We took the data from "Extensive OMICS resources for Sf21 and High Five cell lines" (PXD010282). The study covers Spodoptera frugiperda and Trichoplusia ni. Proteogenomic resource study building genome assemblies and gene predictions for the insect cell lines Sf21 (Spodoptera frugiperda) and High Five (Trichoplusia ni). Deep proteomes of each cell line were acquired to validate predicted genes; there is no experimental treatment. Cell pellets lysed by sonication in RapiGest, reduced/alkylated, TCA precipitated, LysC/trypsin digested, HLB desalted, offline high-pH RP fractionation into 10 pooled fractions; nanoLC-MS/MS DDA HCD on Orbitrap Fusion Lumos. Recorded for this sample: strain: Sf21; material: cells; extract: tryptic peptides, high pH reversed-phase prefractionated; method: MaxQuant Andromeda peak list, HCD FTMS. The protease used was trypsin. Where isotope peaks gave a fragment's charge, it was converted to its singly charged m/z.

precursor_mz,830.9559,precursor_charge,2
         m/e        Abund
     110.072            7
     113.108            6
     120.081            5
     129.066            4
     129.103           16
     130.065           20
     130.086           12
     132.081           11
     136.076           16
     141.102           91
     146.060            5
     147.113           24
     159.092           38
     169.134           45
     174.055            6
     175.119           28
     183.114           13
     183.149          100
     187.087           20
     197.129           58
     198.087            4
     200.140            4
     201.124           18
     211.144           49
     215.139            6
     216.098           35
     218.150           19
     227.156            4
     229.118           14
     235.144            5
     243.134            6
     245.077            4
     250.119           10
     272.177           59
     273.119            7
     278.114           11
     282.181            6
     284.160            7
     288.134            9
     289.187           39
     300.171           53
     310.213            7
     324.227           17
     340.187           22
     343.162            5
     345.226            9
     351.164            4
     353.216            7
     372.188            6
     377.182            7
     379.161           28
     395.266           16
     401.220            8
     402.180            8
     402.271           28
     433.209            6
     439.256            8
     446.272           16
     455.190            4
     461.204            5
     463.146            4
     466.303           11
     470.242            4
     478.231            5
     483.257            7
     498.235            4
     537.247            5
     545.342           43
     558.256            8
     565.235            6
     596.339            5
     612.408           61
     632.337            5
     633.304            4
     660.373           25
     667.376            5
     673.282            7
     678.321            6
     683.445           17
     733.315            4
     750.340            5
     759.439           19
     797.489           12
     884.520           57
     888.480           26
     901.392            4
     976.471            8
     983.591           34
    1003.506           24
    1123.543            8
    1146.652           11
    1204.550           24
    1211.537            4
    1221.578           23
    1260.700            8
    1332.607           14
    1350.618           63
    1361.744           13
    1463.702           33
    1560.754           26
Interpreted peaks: 129.103: y1-H2O+, 130.086: y1-NH3+, 136.076: immonium Y, 147.113: y1+, 159.092: immonium W, 200.140: y2-H2O+, 201.124: y2-NH3+, 218.150: y2+, 272.177: a2+, 273.119: internal-SNA, 282.181: internal-API, 289.187: y3+, 300.171: b2+, 324.227: internal-PII, 372.188: internal-VSNA, 377.182: internal-NYV, 379.161: internal-TNY, 395.266: internal-APII, 401.220: b3+, 402.180: internal-WTN, 402.271: y4+, 466.303: internal-PIIAA, 478.231: internal-TNYV, 498.235: b4-NH3+, 612.408: y6+, 678.321: b5+, 683.445: y7+, 797.489: y8+, 884.520: y9+, 983.591: y10+, 1146.652: y11+, 1260.700: y12+, 1361.744: y13+
Potential peptides:
1) IWTNYVSNAPIIAAK (very high, 99%)
Molecular formula: C78H121N19O21 | Matched intensity: 38% | Cleavages seen: 12 of 14 | Precursor neutral mass: 1659.897 Da | Order taken from the database: I1-W2, P10-I11